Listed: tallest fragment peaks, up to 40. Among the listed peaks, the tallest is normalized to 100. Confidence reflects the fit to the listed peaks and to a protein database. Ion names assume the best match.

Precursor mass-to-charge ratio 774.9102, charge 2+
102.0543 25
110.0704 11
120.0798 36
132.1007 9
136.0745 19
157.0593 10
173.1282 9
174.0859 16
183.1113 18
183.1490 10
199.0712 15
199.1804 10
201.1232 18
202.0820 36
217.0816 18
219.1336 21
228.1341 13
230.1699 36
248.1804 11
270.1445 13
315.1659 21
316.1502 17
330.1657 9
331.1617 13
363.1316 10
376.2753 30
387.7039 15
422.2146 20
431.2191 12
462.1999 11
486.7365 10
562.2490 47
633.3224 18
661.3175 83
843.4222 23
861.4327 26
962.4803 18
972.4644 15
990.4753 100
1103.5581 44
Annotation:
* 132.1007 = y1 +L
* 219.1336 = y2 +S
* 562.2490 = b3 +[TMT6plex]-DGC[Carbamidomethyl]
* 661.3175 = b4 +V
* 861.4327 = b6 +LS
* 990.4753 = b7 +E
* 1103.5581 = b8 +L
* 201.1232 = y2-H2O
* 315.1659 = y3-H2O
* 316.1502 = y3-NH3
* 843.4222 = b6-H2O
* 972.4644 = b7-H2O
* 633.3224 = a4
* 962.4803 = a7
* 174.0859 = internal NS-CO
* 199.0712 = internal SE-H2O
* 202.0820 = internal NS
* 217.0816 = internal SE
* 228.1341 = internal IN
* 330.1657 = internal LSE
* 102.0543 = E immonium
* 230.1699 = intact tag
Suggested sequence: [TMT6plex]-DGC[Carbamidomethyl]VLSELINSL
Match probability: 0.99
Competing matches: none
Modifications: a TMT 6/10/11-plex tag on the N-terminus and carbamidomethylation on C3; Theoretical neutral mass: 1547.8068 Da; Matched intensity: 70%; Backbone bonds with an ion: 7 of 11; Protein match: Transgelin (TAGLN, I3KIQ6); Species: Oreochromis niloticus; Neutral mass: 1547.806 Da; Peptide ends: one end was not made by the enzyme; Order not shown by the fragments: D1-C3, L5-S6, I9-N10

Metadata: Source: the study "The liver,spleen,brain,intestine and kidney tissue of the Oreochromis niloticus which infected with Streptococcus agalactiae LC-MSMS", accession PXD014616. Species sampled: Oreochromis niloticus niloticus. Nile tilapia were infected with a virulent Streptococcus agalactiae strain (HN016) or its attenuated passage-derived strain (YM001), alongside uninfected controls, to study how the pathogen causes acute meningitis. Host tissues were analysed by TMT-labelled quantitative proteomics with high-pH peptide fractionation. Protease: trypsin. Which instrument and fragmentation? Q Exactive and HCD.